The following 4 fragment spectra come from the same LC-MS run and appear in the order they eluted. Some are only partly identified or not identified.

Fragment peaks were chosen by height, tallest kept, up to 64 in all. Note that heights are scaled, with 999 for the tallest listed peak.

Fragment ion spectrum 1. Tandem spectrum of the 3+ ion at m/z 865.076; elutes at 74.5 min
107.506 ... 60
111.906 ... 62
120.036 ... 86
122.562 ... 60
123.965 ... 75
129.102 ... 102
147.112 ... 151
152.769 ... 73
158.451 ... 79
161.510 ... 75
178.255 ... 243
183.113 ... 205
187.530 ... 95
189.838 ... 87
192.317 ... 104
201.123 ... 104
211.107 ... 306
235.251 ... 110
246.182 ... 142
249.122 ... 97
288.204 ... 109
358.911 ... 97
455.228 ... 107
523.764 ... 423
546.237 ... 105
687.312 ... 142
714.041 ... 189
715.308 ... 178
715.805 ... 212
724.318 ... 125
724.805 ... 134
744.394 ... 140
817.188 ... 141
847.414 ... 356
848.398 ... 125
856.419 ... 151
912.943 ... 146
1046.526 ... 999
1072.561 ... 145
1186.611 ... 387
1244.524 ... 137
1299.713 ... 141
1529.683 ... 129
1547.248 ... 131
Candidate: no peptide assigned

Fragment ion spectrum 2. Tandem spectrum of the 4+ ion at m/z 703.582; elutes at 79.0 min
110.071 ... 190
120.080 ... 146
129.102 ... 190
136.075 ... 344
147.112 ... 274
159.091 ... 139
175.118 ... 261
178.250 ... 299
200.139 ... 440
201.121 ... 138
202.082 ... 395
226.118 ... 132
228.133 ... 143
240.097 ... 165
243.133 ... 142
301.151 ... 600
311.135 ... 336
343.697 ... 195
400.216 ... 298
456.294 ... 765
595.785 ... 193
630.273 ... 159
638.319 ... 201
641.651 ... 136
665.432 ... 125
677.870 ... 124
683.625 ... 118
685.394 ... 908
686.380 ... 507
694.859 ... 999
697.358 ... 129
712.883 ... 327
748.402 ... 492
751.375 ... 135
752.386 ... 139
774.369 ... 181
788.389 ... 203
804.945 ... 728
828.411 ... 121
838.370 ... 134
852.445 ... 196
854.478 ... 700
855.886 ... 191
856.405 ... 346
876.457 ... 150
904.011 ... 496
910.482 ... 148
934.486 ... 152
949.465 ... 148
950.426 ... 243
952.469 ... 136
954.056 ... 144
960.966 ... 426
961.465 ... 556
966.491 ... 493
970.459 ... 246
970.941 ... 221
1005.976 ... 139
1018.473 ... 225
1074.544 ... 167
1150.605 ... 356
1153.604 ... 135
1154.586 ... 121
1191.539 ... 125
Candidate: NLSTM[+15.9949]NVDPLYSSYHYSHPTLAER
Match probability: 0.90
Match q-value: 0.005
Residues whose order the peaks leave open: N1-L2, S3-V7, P9-L10, S12-Y16, S17-H18, P19-E23
Assigned peaks: {"110.071": "imm H", "136.075": "imm Y", "175.118": "y1", "200.139": "a2", "228.133": "b2", "343.697": "y6^2+", "686.380": "y6", "774.369": "y13^2+", "855.886": "y14^2+", "910.482": "y8", "952.469": "y16-17^2+", "960.966": "y16^2+", "961.465": "y16^2+ M+1", "1018.473": "y17^2+"}

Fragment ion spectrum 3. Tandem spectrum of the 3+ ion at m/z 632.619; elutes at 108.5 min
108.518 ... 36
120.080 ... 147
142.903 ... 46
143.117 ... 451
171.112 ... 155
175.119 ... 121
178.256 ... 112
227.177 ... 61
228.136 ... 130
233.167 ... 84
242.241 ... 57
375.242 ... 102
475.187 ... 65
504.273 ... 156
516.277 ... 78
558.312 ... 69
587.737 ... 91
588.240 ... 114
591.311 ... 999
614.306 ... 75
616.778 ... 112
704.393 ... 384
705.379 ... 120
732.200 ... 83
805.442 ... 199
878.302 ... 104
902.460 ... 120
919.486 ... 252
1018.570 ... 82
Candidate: no peptide assigned

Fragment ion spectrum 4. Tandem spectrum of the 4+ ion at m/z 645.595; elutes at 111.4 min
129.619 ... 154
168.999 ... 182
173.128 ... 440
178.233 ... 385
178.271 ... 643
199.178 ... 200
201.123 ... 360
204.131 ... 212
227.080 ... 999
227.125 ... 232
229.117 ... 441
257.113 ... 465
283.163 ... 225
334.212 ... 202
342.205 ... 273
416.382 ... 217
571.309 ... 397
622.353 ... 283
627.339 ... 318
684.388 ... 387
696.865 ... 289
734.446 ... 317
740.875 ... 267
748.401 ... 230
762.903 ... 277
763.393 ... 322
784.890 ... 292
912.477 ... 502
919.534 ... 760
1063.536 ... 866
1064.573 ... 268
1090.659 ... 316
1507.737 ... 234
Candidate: none found

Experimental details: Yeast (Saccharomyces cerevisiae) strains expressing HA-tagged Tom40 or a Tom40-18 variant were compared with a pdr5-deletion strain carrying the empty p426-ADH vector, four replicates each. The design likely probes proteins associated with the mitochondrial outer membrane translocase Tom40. Sample conditions: organism: Saccharomyces cerevisiae. Proteolysis: trypsin. Ion dissociation was performed by HCD.